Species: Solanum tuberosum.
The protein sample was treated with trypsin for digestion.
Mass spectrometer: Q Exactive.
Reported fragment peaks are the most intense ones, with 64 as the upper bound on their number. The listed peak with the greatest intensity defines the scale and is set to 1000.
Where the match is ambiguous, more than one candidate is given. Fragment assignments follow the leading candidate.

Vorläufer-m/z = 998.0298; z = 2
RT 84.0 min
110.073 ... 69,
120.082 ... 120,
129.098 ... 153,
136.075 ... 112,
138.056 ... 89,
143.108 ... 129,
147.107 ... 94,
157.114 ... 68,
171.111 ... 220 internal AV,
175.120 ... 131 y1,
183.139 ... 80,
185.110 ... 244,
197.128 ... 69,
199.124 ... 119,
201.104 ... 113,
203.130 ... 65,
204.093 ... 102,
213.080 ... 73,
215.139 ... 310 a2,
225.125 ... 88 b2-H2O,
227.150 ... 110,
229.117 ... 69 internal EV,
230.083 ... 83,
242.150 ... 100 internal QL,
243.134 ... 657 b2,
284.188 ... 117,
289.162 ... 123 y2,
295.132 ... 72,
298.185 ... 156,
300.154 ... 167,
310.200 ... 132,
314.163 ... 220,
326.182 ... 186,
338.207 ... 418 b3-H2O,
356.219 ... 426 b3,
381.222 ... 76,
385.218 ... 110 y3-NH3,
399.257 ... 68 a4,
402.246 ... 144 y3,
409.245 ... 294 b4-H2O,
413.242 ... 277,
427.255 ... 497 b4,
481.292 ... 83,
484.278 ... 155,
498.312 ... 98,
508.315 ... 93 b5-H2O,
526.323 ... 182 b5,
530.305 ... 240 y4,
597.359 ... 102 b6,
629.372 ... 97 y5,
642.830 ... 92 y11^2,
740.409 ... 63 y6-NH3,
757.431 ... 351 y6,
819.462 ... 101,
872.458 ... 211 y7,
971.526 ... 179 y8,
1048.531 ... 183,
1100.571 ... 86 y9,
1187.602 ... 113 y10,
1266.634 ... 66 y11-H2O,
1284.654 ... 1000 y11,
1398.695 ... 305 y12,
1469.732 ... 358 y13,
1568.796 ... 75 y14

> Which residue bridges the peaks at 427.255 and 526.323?
That is a gap of 99.068, so it matches valine (V) (residue mass 99.068).

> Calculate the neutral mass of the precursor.
That works out to 1994.045 Da: (m/z − 1.00728) × 2.

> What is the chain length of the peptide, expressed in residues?
Its length is 18 residues.

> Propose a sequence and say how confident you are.
ELIAVANPSEVDQVQLNR (confident, 99%)

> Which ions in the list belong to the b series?
b2, b3, b4, b5 and b6.